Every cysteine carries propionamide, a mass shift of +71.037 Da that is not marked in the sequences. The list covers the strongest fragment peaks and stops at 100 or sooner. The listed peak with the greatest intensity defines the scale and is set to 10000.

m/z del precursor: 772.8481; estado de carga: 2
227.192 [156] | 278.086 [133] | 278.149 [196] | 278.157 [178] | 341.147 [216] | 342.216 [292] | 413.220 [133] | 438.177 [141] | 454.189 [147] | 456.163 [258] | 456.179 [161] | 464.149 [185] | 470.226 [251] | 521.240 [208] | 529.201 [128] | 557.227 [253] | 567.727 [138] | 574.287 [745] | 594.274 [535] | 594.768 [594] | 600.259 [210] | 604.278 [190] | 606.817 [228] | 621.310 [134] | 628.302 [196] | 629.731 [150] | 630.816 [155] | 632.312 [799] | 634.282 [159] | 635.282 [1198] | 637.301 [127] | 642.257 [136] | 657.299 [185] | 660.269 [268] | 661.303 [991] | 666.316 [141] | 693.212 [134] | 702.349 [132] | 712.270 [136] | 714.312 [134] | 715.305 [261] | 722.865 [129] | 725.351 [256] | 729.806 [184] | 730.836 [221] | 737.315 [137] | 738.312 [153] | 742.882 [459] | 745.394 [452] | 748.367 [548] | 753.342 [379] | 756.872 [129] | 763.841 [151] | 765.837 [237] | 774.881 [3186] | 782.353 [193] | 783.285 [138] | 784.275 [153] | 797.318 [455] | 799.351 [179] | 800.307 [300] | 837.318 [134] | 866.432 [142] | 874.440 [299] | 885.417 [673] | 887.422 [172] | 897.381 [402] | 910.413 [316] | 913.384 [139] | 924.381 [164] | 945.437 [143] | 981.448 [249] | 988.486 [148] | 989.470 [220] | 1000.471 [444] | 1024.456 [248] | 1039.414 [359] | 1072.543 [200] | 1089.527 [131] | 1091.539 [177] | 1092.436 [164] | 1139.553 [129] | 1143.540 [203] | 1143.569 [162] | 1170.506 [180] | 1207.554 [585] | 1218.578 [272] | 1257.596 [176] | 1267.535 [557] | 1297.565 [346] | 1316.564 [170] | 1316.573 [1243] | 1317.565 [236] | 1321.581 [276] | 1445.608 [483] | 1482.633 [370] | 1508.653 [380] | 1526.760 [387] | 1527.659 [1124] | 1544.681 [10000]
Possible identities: {"VEEGMNHINQDMK": "confident, 99%"}
Mods: none
Calculated mass: 1543.6759 Da
Explained intensity: 43%
Protein: Isoform 2 of Synaptosomal-associated protein 25 (SNAP25, P60880-2)
Precursor neutral mass: 1543.682 Da
Residues whose order the peaks leave open: G4-N6, Q10-D11, M12-K13
Fragment assignments:
  1544.681 prec
  1316.573 y11
  635.282 y5
  885.417 y7
  1267.535 b11
  748.367 y6
  594.274 y10++
  1445.608 y12
  797.318 b7
  910.413 b8
  660.269 b6
  981.448 y8-H2O
  1024.456 b9
  521.240 y4
  278.149 y2
  1170.506 y10-NH3
  634.282 b11++
  763.841 prec-H2O++
  642.257 b6-H2O
  714.312 y12-H2O++

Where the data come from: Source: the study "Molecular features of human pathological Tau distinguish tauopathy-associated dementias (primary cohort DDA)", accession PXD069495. Sample organism: Homo sapiens. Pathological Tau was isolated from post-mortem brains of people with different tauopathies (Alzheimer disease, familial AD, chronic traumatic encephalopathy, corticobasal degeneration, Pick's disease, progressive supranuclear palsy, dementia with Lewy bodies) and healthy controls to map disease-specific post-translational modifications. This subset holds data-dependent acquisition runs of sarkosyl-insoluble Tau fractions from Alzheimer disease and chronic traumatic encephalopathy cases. Conditions of this sample: material: cerebral cortex; clinical group: chronic traumatic encephalopathy; extract: sarkosyl-insoluble fraction. Enzyme: trypsin. Instrument for these spectra: timsTOF Pro.